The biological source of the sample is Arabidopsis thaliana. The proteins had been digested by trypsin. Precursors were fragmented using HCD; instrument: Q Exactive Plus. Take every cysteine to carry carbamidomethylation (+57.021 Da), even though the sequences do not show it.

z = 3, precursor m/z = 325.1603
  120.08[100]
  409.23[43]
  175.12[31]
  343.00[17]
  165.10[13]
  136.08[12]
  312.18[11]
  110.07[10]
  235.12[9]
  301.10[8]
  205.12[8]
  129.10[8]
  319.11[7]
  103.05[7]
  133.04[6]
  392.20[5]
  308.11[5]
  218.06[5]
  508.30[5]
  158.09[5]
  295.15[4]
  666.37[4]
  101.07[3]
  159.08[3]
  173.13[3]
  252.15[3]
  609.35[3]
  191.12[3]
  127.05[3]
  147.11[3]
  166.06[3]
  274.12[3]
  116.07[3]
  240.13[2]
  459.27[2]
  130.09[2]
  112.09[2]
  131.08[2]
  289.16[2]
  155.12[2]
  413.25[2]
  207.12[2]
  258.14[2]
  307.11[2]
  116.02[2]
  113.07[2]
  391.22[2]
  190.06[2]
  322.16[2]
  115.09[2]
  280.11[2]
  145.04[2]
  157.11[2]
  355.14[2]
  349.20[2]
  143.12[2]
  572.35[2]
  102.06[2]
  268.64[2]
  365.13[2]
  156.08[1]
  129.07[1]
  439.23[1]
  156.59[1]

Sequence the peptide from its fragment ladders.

Precursor m/z = 325.1603, charge = 3+, neutral mass = 972.459 Da.

Stepping through the y ions from the C-terminus, beginning from water plus a proton (19.018):
y1 175.12: +156.10 = R
y2 312.18: +137.06 = H
y3 409.23: +97.05 = P
y4 508.30: +99.07 = V
y5 609.35: +101.05 = T
y6 666.37: +57.02 = G
Last y ion to MH+: 307.10 = maybe C(+57.02) + F; order not shown

From the N-terminus, the b series, with one proton (1.007) as its origin:
b2 308.11: +307.10 = maybe C(+57.02) + F; order not shown
b3 365.13: +57.02 = G

Result: [307.10 Da]GTVPHR, incomplete where a mass is shown.

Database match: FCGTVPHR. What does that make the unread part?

Gap 307.10 -> FC[Carbamidomethyl] (307.099)
Its calculated mass is 972.460 Da, and the precursor gives 972.459.

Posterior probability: 0.99
Fragment assignments:
110.07 → H immonium
112.09 → R-NH3 immonium
120.08 → F immonium
131.08 → internal GT-CO
133.04 → C(cam) immonium
156.59 → y2 2+
157.11 → y1-H2O
158.09 → y1-NH3
159.08 → internal GT
175.12 → y1
190.06 → internal CG-CO
205.12 → y3 2+
207.12 → internal PH-CO
218.06 → internal CG
235.12 → internal PH
240.13 → internal GTV-H2O
258.14 → internal GTV
280.11 → a2
295.15 → y2-NH3
301.10 → internal CGT-H2O
308.11 → b2
312.18 → y2
319.11 → internal CGT
365.13 → b3
391.22 → y3-H2O
392.20 → y3-NH3
409.23 → y3
508.30 → y4
609.35 → y5
666.37 → y6